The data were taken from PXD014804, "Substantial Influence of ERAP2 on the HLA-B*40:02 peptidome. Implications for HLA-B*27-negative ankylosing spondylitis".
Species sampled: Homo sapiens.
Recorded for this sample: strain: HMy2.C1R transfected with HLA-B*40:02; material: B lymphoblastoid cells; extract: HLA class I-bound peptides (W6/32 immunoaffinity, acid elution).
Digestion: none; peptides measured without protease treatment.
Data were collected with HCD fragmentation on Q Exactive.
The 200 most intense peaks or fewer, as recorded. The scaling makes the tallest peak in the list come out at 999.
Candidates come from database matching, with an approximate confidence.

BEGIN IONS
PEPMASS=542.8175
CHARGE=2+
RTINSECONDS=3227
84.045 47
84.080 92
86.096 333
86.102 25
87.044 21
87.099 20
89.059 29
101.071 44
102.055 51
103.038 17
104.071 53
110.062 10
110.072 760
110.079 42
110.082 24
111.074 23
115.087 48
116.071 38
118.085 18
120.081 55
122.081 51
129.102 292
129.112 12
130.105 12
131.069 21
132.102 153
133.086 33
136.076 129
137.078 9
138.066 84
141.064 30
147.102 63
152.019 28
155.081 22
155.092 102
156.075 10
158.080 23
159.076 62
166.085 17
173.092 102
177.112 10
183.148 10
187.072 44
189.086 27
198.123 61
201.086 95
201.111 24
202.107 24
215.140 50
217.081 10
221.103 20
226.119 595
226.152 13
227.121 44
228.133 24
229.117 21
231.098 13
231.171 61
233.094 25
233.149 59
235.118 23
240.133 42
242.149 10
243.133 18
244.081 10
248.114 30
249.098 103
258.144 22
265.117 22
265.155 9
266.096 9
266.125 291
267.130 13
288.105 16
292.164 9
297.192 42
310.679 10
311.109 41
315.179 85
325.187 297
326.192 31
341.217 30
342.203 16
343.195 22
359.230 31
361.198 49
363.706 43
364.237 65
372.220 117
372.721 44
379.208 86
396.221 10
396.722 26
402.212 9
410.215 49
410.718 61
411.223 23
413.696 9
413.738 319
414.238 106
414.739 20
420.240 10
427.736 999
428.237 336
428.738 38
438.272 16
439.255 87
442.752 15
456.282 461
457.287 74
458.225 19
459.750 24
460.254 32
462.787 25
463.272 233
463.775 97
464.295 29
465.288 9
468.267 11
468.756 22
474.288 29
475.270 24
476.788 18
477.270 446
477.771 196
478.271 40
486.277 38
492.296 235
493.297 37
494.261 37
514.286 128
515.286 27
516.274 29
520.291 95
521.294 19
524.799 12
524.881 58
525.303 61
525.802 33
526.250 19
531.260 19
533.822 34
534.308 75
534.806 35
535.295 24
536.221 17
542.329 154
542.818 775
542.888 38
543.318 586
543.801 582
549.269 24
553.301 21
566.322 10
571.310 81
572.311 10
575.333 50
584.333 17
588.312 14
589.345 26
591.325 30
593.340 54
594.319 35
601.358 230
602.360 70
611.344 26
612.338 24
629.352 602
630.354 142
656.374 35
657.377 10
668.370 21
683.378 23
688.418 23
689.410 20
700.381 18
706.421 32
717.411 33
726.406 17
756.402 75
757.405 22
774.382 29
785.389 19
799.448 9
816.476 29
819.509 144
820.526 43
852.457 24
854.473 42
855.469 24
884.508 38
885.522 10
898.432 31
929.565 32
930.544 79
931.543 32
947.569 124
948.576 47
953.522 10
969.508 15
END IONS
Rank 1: HQLLHPQVL
Reliability: 99%
Elemental formula: C50H81N15O12
Share of listed intensity explained: 61%
Backbone bonds with an ion: 8 of 8
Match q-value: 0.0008
From protein: Negative elongation factor C/D (NELFCD, Q8IXH7)
Position in protein: 462-470
Taxon: Homo sapiens
Observed mass: 1083.620 Da
Order not shown by the fragments: none
Matched peaks: 132.102: y1; 231.171: y2; 359.230: y3; 456.282: y4; 593.340: y5; 706.421: y6; 819.509: y7; 947.569: y8; 474.288: y8 2+; 266.125: b2; 379.208: b3; 492.296: b4; 629.352: b5; 315.179: b5 2+; 726.406: b6; 363.706: b6 2+; 427.736: b7 2+; 477.270: b8 2+; 341.217: y3-H2O; 342.203: y3-NH3; 438.272: y4-H2O; 439.255: y4-NH3; 930.544: y8-NH3; 248.114: b2-H2O; 249.098: b2-NH3; 361.198: b3-H2O; 475.270: b4-NH3; 611.344: b5-H2O; 468.267: b8-H2O 2+; 468.756: b8-NH3 2+; 464.295: a4; 601.358: a5; 534.308: parent-NH3 2+; 542.818: parent 2+; 198.123: int(PQ-CO); 226.119: int(PQ); 228.133: int(QV); 235.118: int(HP); 242.149: int(QL); 325.187: int(PQV); 364.237: int(LLH); 84.045: imm(Q-NH3); 86.096: imm(L/I); 101.071: imm(Q); 110.072: imm(H); 87.099: imm(L/I) isotope; 111.074: imm(H) isotope; 227.121: int(PQ) isotope; 267.130: b2 isotope; 326.192: int(PQV) isotope; 428.237: b7 2+ isotope; 428.738: b7 2+ 2nd isotope; 457.287: y4 isotope; 477.771: b8 2+ isotope; 478.271: b8 2+ 2nd isotope; 493.297: b4 isotope; 534.806: parent-NH3 2+ isotope; 543.318: parent 2+ isotope; 602.360: a5 isotope; 630.354: b5 isotope; 931.543: y8-NH3 isotope; 948.576: y8 isotope